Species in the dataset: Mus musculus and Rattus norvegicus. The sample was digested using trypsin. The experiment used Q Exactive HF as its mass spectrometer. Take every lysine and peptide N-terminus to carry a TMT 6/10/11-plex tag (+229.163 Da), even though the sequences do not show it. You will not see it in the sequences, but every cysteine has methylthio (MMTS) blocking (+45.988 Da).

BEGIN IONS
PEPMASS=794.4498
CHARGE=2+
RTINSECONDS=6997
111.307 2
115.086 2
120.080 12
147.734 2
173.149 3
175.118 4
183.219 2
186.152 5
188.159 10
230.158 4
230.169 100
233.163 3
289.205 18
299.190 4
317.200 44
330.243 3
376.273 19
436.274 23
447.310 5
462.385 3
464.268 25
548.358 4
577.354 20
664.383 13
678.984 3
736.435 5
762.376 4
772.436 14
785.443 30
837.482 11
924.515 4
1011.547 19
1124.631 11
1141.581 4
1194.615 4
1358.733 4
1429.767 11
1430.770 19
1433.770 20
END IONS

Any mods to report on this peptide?
None.

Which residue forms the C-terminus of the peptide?
The residue is lysine (K).

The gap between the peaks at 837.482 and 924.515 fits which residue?
The difference is 87.033, which corresponds to serine (S), residue mass 87.032.

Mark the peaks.
120.080 is imm(F), 230.169 is intact tag, 289.205 is a1+, 317.200 is b1+, 376.273 is y1+, 436.274 is a2+, 447.310 is y2+, 464.268 is b2+, 548.358 is y3+, 577.354 is b3+, 664.383 is b4+, 736.435 is y5+, 785.443 is precursor-H2O++, 837.482 is y6+, 924.515 is y7+, 1011.547 is y8+, 1124.631 is y9+, 1141.581 is b9+, 1194.615 is b10-H2O+

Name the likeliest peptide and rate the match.
#1 SFLSSTSTTAK, 0.99